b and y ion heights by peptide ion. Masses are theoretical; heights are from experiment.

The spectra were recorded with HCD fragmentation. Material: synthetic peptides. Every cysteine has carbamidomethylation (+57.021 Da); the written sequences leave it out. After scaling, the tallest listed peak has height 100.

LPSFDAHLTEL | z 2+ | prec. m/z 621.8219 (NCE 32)
132.102 13 y1
211.144 29 b2
261.145 9 y2
298.176 8 b3
362.192 12 y3
384.687 33 b7^2
441.229 7 b8^2
445.245 1 b4
473.237 1 y8^2
475.276 4 y4
491.753 10 b9^2
516.753 1 y9^2
556.275 36 b10^2
560.271 4 b5
565.280 100 y10^2
612.335 16 y5
631.309 4 b6
683.372 11 y6
768.367 41 b7
798.399 10 y7
881.452 7 b8
945.468 17 y8
982.499 4 b9
1032.500 44 y9
1111.542 7 b10
1129.552 19 y10

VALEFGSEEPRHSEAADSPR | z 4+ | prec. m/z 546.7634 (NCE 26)
171.113 45 b2
272.172 2 y2
284.197 8 b3
359.204 10 y3
413.239 3 b4
474.231 7 y4
523.241 4 y14^3
542.249 24 y15^3
545.268 6 y5
591.271 86 y16^3
608.304 2 b11^2
611.800 24 y11^2
616.305 8 y6
634.286 41 y17^3
671.980 100 y18^3
676.321 10 y12^2
676.833 5 b12^2
695.659 48 y19^3
740.842 12 y13^2
745.348 2 y7
784.358 14 y14^2
784.871 11 b14^2
812.869 51 y15^2
886.403 66 y16^2
950.925 23 y17^2

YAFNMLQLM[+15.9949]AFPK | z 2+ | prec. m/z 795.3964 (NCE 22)
147.113 3 y1
235.108 28 b2
244.166 100 y2
382.176 18 b3
391.234 33 y3
425.728 1 y7^2
462.271 19 y4
496.219 16 b4
547.790 2 y9^2
604.812 7 y10^2
609.307 32 y5
627.260 33 b5
678.346 70 y11^2
713.865 7 y12^2
722.391 41 y6
740.344 19 b6
850.449 71 y7
868.402 12 b7
963.533 82 y8
981.486 11 b8
1094.574 34 y9
1128.522 7 b9
1199.559 16 b10
1208.617 38 y10
1346.627 37 b11
1355.685 14 y11
1426.722 2 y12

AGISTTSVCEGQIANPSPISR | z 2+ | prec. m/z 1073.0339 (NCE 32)
129.066 1 b2
175.119 7 y1
242.150 6 b3
262.151 13 y2
329.182 6 b4
375.235 2 y3
430.230 3 b5
472.288 34 y4
531.277 2 b6
559.320 6 y5
618.309 1 b7
656.373 100 y6
717.378 2 b8
770.416 49 y7
841.453 52 y8
877.408 1 b9
954.537 25 y9
1006.451 2 b10
1063.472 2 b11
1082.595 9 y10
1139.617 41 y11
1191.531 3 b12
1268.659 23 y12
1304.615 2 b13
1375.652 1 b14
1428.690 75 y13
1489.695 1 b15
1527.758 20 y14
1614.790 27 y15
1715.838 14 y16
1816.886 4 y17
1903.918 1 y18

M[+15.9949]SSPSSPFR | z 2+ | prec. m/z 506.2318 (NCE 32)
175.119 4 y1
235.075 44 b2
322.107 7 b3
322.187 1 y2
345.682 23 y6^2
389.198 2 y7^2
419.240 15 y3
506.272 10 y4
593.304 19 y5
690.357 100 y6
777.389 35 y7
864.421 15 y8

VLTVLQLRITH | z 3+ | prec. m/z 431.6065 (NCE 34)
156.077 97 y1
213.160 26 b2
257.124 19 y2
314.207 9 b3
370.208 4 y3
384.230 11 y6^2
440.772 51 y7^2
490.306 12 y8^2
526.310 16 y4
540.830 20 y9^2
639.394 44 y5
767.452 72 y6
880.536 100 y7
979.605 14 y8